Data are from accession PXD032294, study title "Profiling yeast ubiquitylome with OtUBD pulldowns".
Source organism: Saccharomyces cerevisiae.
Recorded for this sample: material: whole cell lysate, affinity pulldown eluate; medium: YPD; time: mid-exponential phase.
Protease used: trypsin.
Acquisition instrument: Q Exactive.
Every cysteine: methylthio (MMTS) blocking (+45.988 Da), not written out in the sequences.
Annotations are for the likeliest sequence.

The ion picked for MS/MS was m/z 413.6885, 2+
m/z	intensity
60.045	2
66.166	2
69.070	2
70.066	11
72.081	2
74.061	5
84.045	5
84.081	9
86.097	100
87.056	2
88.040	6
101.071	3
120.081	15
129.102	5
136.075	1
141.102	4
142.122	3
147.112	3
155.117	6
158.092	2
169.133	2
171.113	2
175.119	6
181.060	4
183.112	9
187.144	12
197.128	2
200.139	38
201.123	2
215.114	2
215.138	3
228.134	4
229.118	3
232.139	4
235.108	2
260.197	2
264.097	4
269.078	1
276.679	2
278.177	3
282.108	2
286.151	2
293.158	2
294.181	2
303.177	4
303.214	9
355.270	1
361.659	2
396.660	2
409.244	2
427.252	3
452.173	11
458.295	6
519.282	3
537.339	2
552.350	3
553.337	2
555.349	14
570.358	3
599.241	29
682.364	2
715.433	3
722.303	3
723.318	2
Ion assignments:
86.097 → immonium L/I
87.056 → a1
120.081 → immonium F
158.092 → y1-NH3
175.119 → y1
200.139 → a2
215.114 → y2-NH3
228.134 → b2
232.139 → y2
286.151 → y3-NH3
303.177 → y3
452.173 → y4
599.241 → y5
Putative peptide: NIFCAGR
Estimated confidence: 99%
Mods: only the fixed ones
Bonds covered: 5 of 6
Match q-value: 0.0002
Order not shown by the fragments: N1-I2